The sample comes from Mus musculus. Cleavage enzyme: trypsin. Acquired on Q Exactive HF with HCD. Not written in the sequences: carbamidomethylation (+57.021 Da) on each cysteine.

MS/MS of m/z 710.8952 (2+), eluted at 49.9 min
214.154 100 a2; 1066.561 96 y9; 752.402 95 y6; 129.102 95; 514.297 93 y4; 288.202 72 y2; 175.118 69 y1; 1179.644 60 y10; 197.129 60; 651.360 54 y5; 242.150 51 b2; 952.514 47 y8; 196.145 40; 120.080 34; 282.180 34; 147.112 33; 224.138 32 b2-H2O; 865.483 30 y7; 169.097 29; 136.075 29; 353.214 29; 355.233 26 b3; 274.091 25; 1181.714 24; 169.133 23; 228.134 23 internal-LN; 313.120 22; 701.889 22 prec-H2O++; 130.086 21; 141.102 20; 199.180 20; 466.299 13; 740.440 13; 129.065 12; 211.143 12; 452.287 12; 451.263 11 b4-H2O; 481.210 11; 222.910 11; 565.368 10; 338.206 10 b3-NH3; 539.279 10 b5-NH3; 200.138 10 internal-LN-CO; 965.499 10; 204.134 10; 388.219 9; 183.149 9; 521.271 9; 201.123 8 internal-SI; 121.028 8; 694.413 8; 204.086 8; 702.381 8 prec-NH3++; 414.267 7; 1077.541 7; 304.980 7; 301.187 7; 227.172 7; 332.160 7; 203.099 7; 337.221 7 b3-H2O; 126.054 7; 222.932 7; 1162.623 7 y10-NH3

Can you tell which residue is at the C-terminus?
That is arginine (R).

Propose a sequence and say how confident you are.
QLLNSITHPEIR (0.99)

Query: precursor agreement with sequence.
Expected m/z 710.8990; deviation -5.3 ppm.

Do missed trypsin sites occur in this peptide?
None were missed.